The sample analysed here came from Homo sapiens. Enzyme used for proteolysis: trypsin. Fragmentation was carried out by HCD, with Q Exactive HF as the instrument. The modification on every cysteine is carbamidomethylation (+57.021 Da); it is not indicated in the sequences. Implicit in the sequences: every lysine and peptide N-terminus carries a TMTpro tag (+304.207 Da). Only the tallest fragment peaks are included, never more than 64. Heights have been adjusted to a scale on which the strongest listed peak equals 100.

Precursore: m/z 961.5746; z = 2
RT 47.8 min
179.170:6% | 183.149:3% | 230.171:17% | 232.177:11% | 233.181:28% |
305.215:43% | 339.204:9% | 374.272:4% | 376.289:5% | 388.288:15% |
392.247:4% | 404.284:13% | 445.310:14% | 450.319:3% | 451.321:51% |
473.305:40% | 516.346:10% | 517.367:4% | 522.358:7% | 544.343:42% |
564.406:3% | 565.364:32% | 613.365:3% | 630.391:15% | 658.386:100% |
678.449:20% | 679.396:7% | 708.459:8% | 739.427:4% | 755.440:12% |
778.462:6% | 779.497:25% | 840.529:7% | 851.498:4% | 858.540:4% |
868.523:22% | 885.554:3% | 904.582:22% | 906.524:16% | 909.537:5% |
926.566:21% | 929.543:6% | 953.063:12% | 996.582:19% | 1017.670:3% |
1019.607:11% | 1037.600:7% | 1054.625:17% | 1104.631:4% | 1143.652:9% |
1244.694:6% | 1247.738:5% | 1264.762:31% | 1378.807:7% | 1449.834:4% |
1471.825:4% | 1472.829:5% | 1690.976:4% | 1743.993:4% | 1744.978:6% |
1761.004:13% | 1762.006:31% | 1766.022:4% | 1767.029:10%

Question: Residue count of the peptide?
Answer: Number of residues: 12.

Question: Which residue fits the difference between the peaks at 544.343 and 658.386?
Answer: The gap is 114.043, which matches asparagine (N), residue mass 114.043.

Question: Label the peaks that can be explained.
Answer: 451.321 (y1); 565.364 (y2); 678.449 (y3); 779.497 (y4); 926.566 (y5); 1054.625 (y6); 1264.762 (y8); 1378.807 (y9); 1449.834 (y10); 473.305 (b2); 544.343 (b3); 658.386 (b4); 755.440 (b5); 868.523 (b6); 996.582 (b7); 1143.652 (b8); 1244.694 (b9); 1471.825 (b11); 909.537 (y5-17); 1037.600 (y6-17); 1247.738 (y8-17); 851.498 (b6-17); 374.272 (a1); 445.310 (a2); 516.346 (a3); 630.391 (a4); 840.529 (a6); 953.063 (precursor-17^2+); 339.204 (int. PIQ); 305.215 (intact tag); 1472.829 (b11 M+1)

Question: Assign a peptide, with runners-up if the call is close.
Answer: PAANPIQFTLNK - very high

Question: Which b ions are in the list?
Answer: b2, b3, b4, b5, b6, b7, b8, b9 and b11.

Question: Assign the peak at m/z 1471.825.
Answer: It is b11 at m/z 1471.825: the first 11 residues (PAANPIQFTLN), charge 1+.

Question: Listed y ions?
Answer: y1, y2, y3, y4, y5, y6, y8, y9 and y10.